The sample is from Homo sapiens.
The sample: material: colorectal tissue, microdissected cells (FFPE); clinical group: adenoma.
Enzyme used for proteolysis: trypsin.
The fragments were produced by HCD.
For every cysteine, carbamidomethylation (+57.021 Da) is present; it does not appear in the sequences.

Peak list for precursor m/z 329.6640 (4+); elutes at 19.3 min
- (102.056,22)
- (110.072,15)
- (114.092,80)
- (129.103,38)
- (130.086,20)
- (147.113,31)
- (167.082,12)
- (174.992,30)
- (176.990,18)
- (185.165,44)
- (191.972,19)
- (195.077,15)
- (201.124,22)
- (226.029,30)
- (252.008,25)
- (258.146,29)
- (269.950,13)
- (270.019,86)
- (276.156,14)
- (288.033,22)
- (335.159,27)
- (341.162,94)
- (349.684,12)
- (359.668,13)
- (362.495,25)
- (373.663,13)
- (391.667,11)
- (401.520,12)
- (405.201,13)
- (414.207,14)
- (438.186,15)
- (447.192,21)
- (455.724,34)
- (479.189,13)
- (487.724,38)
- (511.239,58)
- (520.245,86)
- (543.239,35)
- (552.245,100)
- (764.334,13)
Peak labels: y1 at 147.113; y2 at 276.156; y5^2+ at 349.684; y6^2+ at 414.207; y7^2+ at 487.724; y8^2+ at 552.245; y9^3+ at 401.520; y1-H2O at 129.103; y1-NH3 at 130.086; y2-H2O at 258.146; y6-H2O^2+ at 405.201; y7-CH4SO^2+ at 455.724; y8-CH4SO^2+ at 520.245; y8-H2O^2+ at 543.239; a2 at 185.165; Imm-E at 102.056; Imm-H at 110.072
Peptide call: LVEM(ox)EREHEK (0.99)
PTMs: oxidation on M4
Chemical formula: C54H90N16O20S
Cleavages seen: 7 of 9
Protein match: Uveal autoantigen with coiled-coil domains and ankyrin repeats (UACA, Q9BZF9)
Position in protein: 650-659
Order taken from the database: R6-H8